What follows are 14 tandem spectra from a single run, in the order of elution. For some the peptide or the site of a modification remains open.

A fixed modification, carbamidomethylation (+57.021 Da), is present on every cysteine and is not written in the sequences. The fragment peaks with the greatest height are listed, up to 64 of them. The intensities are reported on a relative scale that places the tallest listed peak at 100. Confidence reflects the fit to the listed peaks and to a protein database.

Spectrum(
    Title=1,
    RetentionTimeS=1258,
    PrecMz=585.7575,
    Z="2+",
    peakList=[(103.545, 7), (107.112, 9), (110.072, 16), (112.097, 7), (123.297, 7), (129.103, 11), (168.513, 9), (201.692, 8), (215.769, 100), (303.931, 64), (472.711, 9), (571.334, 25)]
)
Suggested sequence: KYDQACEEK
How sure: toss-up, 55%
Could also be: anything else (toss-up, 45%)
Assigned peaks:
ion	m/z
y1-H2O	129.103

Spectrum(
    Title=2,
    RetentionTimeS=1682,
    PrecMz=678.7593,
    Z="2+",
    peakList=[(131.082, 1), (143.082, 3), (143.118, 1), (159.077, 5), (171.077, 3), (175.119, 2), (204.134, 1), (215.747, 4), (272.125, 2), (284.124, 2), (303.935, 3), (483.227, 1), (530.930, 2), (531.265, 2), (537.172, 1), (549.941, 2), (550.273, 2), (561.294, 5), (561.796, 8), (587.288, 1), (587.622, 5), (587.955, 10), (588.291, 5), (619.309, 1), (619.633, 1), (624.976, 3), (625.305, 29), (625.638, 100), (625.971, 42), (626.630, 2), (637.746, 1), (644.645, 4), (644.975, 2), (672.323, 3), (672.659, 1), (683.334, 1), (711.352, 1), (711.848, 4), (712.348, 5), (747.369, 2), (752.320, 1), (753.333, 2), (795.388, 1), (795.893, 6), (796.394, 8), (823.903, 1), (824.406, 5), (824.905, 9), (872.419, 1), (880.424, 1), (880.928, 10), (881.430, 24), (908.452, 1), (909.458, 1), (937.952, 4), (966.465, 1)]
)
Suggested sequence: no reliable match

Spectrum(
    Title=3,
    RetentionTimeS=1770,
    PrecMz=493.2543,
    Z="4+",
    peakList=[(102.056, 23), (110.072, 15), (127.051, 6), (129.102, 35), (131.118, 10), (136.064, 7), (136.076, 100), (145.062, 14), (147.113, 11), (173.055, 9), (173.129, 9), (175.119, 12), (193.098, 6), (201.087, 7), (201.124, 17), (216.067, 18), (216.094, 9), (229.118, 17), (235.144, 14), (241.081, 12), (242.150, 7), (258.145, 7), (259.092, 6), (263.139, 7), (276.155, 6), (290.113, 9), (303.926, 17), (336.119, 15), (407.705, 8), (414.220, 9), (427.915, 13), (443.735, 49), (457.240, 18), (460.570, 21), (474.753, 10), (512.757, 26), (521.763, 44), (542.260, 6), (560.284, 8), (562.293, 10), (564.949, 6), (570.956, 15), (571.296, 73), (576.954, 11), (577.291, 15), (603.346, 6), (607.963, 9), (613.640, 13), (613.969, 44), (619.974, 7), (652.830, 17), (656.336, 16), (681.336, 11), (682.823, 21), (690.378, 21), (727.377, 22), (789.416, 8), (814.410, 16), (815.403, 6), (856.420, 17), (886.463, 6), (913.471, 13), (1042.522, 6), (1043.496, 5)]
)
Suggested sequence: LQEDTDKANKHSSVLER
How sure: likely, 75%
Could also be: anything else (long shot, 25%)
Assigned peaks:
ion	m/z
imm. E	102.056
y6	690.378
y15-NH3²⁺	856.420
imm. H	110.072
y15³⁺ M+1	577.291
y1	175.119
y15³⁺	576.954
y10-NH3²⁺	562.293
y7²⁺	414.220
b2	242.150
y5	603.346
Looks chimeric with: DGYVEVSGKHEEK/3 at m/z 492.90, with y1 147.113, b2 173.055, y2 276.155, b3 336.119, y4 542.260, y6 727.377, y7 814.410, y8 913.471, y9 1042.522

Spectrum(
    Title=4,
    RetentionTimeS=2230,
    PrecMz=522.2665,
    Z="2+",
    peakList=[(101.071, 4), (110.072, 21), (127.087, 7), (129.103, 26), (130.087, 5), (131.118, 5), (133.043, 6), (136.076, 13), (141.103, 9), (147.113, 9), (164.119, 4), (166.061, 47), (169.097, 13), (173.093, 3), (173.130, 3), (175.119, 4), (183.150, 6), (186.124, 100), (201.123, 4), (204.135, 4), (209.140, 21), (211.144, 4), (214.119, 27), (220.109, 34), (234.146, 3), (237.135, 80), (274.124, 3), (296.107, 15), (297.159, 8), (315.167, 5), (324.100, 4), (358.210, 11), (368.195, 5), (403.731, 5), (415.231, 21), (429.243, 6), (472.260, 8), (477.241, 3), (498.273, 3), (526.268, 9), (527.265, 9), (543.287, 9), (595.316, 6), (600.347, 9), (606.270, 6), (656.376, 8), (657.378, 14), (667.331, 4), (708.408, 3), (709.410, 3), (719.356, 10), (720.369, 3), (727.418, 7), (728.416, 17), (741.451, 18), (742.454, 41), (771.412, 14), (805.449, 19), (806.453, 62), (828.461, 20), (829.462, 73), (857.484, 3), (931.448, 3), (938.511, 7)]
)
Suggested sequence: no reliable match
A peptide near this m/z would explain some peaks: NVTAIQGPGGK/2 at m/z 521.29, with y1 147.113, y2 204.135, b2 214.119, b3 315.167, y4 358.210, y5 415.231, y6 543.287, y7 656.376, y9 828.461

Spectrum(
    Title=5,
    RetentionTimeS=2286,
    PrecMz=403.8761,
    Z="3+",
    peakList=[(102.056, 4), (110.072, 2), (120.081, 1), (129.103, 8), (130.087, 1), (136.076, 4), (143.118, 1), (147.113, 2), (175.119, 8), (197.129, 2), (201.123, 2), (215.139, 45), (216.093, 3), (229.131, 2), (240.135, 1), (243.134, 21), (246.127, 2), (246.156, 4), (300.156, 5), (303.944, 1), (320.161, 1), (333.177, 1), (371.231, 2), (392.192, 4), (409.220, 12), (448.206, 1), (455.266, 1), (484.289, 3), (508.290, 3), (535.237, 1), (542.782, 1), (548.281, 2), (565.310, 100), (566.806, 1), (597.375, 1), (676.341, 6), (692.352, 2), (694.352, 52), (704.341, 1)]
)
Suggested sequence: no peptide assigned
A peptide near this m/z would explain some peaks: IEGVYAR/2 at m/z 404.22, with y1 175.119, b2 243.134, y2 246.156, b3 300.156, y3 409.220, y4 508.290, y5 565.310, y6 694.352

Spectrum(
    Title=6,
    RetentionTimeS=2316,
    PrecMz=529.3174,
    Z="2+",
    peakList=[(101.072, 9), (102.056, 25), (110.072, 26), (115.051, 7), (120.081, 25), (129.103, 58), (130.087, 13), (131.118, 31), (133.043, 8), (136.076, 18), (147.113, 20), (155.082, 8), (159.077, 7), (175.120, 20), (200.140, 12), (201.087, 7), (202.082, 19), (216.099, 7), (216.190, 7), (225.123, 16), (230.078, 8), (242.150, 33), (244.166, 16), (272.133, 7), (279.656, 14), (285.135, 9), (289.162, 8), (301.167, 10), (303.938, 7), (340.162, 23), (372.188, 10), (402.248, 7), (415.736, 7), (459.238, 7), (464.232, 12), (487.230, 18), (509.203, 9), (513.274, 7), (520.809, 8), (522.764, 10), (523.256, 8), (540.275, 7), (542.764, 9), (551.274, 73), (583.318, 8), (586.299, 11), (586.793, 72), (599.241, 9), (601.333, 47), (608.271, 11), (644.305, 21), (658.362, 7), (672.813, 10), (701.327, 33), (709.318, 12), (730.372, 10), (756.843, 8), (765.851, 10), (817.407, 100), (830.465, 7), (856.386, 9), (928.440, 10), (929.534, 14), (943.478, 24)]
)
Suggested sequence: KSSSLTLPPK
How sure: toss-up, 60%
Could also be: anything else (toss-up, 40%)
Assigned peaks:
ion	m/z
y1-H2O	129.103
y1	147.113
y2	244.166
y9	929.534
y1-NH3	130.087
b4-H2O	372.188
p-NH3²⁺	520.809
Looks chimeric with: NSFTVDCSK/2 at m/z 529.24, with b2 202.082, y4 509.203, y5 608.271, y6 709.318, y7 856.386

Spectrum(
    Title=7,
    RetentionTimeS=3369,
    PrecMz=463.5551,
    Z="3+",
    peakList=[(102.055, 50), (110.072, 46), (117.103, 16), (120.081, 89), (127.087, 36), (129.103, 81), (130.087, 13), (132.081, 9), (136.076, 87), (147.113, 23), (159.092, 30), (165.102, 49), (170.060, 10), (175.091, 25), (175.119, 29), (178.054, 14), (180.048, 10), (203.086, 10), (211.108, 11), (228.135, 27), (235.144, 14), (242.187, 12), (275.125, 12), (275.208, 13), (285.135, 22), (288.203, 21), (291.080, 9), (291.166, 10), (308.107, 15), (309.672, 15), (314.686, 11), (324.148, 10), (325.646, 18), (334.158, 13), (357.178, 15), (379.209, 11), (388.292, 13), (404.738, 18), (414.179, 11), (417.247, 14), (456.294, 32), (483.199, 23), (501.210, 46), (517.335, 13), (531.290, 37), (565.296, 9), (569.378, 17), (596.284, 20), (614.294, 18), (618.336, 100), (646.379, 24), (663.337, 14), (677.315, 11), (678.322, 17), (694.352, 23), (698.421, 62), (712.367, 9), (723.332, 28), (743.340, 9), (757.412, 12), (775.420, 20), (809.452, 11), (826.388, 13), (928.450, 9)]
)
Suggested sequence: no reliable match
A peptide near this m/z would explain some peaks: HFESLEEELKK/3 at m/z 463.57, with y1 147.113, y2 275.208, b2 285.135, y3 388.292, b3 414.179, b4 501.210, y4 517.335, b5 614.294, y5 646.379, b6 743.340, y6 775.420

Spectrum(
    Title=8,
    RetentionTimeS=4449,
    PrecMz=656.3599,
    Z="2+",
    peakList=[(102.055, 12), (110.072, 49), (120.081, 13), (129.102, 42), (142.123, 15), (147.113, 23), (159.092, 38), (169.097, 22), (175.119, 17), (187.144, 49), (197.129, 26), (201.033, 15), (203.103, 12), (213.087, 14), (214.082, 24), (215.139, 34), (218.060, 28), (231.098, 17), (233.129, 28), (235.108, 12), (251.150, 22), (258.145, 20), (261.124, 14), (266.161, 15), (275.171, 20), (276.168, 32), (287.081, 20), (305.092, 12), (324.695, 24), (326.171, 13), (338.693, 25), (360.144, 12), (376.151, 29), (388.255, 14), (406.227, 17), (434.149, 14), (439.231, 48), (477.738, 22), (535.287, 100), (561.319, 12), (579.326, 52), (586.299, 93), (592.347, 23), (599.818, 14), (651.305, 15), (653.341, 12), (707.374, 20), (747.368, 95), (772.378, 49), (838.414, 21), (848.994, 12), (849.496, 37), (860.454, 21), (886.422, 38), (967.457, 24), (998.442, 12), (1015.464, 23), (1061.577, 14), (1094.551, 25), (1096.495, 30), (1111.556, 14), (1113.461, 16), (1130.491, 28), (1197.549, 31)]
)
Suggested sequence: LHELTSLLEEK
How sure: long shot, 15%
Could also be: HKKGQSEEIQK (long shot, 10%); anything else (likely, 75%)
Assigned peaks (best match):
ion	m/z
imm. H	110.072
y1-H2O	129.102
y1	147.113
b2	251.150
y2-H2O	258.145
y10²⁺	599.818
y9	1061.577
imm. E	102.055
Looks chimeric with: ITEEMDGFLQK/2 at m/z 655.82, with b2 215.139, y2 275.171, y3 388.255, y5 592.347, y6 707.374, y7 838.414, y8 967.457, y9 1096.495, y10 1197.549

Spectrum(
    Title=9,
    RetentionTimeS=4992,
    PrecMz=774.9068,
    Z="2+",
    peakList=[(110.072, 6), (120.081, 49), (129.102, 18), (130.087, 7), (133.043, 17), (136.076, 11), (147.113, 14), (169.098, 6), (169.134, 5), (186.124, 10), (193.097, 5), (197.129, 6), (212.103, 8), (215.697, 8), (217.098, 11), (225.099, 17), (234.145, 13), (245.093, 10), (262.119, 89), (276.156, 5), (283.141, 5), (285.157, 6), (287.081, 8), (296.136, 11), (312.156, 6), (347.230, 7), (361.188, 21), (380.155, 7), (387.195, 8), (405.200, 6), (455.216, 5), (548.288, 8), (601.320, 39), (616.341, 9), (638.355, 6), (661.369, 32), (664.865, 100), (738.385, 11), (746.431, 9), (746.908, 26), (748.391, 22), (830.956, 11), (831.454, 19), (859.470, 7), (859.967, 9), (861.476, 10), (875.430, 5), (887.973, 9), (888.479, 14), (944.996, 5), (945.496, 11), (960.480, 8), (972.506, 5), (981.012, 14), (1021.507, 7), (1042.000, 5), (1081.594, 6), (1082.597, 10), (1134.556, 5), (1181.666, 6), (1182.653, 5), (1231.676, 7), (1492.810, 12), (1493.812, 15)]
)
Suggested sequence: not identified

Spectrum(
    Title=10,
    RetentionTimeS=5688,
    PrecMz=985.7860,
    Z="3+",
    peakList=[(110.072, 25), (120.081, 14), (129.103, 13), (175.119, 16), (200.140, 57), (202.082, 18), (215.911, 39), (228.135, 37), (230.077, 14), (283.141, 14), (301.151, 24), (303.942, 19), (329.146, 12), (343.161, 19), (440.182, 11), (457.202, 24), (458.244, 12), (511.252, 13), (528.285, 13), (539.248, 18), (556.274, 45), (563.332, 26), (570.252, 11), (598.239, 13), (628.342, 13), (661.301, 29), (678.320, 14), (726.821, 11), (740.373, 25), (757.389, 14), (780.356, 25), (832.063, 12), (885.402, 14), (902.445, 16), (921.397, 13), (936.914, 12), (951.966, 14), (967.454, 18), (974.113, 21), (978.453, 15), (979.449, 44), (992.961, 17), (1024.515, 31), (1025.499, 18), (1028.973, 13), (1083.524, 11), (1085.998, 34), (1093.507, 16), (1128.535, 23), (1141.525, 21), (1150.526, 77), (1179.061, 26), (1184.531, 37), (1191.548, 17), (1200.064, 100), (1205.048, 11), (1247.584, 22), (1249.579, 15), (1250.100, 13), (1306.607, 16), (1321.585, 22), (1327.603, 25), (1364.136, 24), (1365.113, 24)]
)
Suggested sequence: no reliable match

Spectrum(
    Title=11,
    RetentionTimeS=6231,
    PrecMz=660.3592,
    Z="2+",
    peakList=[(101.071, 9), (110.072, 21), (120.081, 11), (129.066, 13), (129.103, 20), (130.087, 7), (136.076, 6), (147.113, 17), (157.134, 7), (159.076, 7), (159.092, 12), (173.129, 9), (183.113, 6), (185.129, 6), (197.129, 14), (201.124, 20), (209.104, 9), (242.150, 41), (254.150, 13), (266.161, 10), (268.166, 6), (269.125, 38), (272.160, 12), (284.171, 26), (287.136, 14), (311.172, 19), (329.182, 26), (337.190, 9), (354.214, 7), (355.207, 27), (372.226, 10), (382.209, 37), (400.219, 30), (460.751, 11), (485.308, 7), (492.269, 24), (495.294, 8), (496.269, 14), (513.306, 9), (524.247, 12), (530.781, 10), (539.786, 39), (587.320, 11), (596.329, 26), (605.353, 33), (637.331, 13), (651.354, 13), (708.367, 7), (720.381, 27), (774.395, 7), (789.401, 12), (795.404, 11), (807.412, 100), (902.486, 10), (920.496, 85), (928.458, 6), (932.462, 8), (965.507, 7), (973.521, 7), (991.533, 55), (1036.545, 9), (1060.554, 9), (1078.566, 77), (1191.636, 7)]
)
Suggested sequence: QISAM(ox)ELSLRR
How sure: toss-up, 40%
Could also be: anything else (toss-up, 60%)
Assigned peaks:
ion	m/z
y7	920.496
y9	1078.566
y8	991.533
b2	242.150
y9²⁺	539.786
b4-H2O	382.209
b4	400.219
y10²⁺	596.329
b3	329.182
int(IS)	201.124
b3-H2O	311.172
y8²⁺	496.269
p-H2O²⁺	651.354
int(ISA-H2O)	254.150
int(ISA)	272.160
y10-H2O²⁺	587.320
y7²⁺	460.751
a4	372.226
y7-H2O	902.486
y9-H2O²⁺	530.781
y9-H2O	1060.554
a1	101.071
int(IS-CO)	173.129
y10	1191.636
y8-H2O	973.521
int(SA)	159.076
int(IS-H2O)	183.113

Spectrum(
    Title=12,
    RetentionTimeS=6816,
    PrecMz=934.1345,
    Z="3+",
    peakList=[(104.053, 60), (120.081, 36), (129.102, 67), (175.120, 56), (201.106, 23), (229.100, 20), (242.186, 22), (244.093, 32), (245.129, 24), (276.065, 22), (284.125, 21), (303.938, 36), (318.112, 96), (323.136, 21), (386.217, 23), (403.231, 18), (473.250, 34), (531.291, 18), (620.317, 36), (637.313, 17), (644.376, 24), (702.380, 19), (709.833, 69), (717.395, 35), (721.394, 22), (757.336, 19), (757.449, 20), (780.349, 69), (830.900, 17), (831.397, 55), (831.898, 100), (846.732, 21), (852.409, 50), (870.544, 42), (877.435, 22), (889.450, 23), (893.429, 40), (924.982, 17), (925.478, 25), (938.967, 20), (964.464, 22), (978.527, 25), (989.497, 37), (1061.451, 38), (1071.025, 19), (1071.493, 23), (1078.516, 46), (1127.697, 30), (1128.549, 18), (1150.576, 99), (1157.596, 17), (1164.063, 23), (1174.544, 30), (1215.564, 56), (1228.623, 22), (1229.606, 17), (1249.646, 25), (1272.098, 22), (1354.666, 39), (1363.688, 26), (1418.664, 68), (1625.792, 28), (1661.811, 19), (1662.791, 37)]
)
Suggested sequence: no reliable match
A peptide near this m/z would explain some peaks: LKDFNVGDYIEAVLDR/2 at m/z 933.99, with y1 175.120, b2 242.186, y3 403.231, y6 702.380, b6 717.395, y8 978.527, y10 1150.576, y11 1249.646, y12 1363.688

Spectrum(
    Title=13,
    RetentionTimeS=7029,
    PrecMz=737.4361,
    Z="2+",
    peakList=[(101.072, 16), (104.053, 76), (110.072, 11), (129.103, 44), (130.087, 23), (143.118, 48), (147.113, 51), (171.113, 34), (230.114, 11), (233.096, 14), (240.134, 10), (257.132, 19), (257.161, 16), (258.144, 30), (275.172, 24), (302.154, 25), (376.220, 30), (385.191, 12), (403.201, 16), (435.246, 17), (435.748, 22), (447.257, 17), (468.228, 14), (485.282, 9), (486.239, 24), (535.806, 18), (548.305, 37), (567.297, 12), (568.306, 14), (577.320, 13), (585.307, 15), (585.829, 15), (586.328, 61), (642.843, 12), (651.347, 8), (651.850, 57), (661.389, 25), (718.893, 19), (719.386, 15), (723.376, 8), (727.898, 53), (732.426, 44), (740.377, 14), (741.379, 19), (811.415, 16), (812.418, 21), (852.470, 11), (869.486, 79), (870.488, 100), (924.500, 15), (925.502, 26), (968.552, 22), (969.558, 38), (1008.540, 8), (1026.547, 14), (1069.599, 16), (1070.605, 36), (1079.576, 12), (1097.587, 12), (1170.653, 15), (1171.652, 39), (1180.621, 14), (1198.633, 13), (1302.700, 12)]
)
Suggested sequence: no reliable match

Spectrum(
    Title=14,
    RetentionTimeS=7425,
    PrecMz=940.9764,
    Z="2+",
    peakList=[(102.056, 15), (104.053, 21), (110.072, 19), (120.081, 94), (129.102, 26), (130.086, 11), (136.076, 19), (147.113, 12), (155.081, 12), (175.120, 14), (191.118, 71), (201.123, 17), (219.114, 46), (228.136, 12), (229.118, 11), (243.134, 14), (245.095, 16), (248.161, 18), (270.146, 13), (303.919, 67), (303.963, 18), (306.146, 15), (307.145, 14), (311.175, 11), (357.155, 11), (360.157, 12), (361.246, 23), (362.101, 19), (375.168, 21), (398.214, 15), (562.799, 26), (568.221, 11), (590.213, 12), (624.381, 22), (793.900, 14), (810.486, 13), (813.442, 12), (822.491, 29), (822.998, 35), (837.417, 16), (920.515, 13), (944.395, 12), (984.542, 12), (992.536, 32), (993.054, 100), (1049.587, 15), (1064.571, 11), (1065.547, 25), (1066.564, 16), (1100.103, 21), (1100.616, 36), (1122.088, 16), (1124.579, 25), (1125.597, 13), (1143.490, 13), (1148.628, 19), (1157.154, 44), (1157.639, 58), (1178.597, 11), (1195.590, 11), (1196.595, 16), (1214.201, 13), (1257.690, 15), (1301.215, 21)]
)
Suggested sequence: no reliable match

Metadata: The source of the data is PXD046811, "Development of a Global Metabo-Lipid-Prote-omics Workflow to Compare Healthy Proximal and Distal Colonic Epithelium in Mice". Sample: Mus musculus. Recorded for this sample: genotype: wild type; health: healthy. Proteolysis was carried out with trypsin. Mass spectrometer Q Exactive HF-X, fragmentation HCD.